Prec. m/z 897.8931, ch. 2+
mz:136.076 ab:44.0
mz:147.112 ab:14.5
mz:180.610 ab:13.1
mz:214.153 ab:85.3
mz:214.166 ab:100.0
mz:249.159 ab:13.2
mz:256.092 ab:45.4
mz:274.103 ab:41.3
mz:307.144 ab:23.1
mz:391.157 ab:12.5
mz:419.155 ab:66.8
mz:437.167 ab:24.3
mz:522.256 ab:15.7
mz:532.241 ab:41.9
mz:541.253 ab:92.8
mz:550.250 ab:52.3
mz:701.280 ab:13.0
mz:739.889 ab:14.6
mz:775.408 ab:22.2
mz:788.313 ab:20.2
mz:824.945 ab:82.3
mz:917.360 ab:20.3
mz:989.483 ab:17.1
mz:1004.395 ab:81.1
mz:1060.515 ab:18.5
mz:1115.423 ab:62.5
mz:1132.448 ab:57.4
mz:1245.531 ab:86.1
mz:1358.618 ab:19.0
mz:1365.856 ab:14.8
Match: DGTYLLQSESC[+57.0215]PHC[+57.0215]K
Est. probability: 0.99
Calculated mass: 1793.7713 Da
Precursor mass error: +0.2 ppm
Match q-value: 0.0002
Fragment annotation:
ion	m/z
y(1)	147.112
y(2)	307.144
y(4)	541.253
y(5)	701.280
y(6)	788.313
y(7)	917.360
y(8)	1004.395
y(9)	1132.448
y(10)	1245.531
y(11)	1358.618
b(3)	274.103
b(4)	437.167
b(5)	550.250
y(9)-NH3	1115.423
b(3)-H2O	256.092
b(4)-H2O	419.155
b(5)-H2O	532.241
a(5)	522.256
Y immonium	136.076

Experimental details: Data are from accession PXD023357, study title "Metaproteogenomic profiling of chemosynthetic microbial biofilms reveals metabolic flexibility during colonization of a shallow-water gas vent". Sample details: organism: microbial mat metagenome (Epsilon- and Gammaproteobacteria); material: filamentous microbial biofilm; setting: shallow-water marine gas vent, about 3 m depth; extract: total protein, Laemmli buffer and urea, in-gel trypsin digest; method: label-free nanoLC-MS/MS, C18, Q Exactive HF, data-dependent acquisition. Proteolytic enzyme: trypsin.